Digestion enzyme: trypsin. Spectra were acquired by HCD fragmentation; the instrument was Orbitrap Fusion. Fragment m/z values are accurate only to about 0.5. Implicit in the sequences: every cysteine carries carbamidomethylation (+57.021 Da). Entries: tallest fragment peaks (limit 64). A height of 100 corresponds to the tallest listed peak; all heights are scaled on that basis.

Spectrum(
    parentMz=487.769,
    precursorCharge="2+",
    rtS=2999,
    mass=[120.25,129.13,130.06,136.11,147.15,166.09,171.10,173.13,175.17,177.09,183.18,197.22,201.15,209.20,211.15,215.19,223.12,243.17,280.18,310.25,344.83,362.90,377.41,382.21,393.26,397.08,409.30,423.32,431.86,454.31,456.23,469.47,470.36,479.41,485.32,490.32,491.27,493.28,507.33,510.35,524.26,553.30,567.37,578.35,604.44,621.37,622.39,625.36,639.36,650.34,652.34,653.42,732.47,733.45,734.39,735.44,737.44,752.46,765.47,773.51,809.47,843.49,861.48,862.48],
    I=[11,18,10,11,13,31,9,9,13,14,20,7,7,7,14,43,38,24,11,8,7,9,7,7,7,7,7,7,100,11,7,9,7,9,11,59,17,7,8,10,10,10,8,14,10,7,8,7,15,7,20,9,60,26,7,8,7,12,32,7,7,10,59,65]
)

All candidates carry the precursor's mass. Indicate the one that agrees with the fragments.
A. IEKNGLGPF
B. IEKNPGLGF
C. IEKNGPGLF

The peptide is IEKNPGLGF (B).

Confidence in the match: very high
Fragment ions: {"immonium F": 120.25, "y1": 166.09, "a2": 215.19, "y2": 223.12, "b2": 243.17, "y4": 393.26, "b4": 485.32, "y5": 490.32, "y5 iso1": 491.27, "y6": 604.44, "b6-H2O": 621.37, "b6-NH3": 622.39, "b6": 639.36, "y7": 732.47, "y7 iso1": 733.45, "b7-NH3": 735.44, "b7": 752.46, "b8": 809.47, "y8-H2O": 843.49, "y8": 861.48}